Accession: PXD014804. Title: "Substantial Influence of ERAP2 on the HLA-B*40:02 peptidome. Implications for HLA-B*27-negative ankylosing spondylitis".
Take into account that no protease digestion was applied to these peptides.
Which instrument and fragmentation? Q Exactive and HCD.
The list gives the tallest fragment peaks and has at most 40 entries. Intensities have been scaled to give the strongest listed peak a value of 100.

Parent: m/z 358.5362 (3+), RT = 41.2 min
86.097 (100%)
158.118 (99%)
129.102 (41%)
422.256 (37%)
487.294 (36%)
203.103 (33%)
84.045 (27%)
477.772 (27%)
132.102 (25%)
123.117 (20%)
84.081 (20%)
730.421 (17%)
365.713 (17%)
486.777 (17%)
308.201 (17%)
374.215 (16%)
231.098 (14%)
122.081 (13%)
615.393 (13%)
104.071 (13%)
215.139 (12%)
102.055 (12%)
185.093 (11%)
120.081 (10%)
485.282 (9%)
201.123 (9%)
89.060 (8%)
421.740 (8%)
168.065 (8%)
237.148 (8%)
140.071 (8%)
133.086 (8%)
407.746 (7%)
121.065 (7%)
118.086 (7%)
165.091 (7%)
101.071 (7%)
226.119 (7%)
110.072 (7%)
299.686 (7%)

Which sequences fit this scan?
TELDKIRQA, firm

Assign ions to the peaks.
y3: 374.215
y4: 487.294
y5: 615.393
y5^2+: 308.201
y6: 730.421
y6^2+: 365.713
y7^2+: 422.256
y8^2+: 486.777
b2: 231.098
y5-17^2+: 299.686
y8-18^2+: 477.772
a2: 203.103
immonium E-18: 84.045
immonium K-17: 84.081
immonium L/I: 86.097
immonium Q: 101.071
immonium E: 102.055

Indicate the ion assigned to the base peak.
The peak at m/z 86.097 is the ion immonium L/I, which here means the immonium ion of leucine or isoleucine.

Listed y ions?
y3, y4, y5, y6, y7 and y8.

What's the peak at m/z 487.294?
m/z 487.294 is assigned as y4, that is, the last 4 residues (IRQA), charge 1+.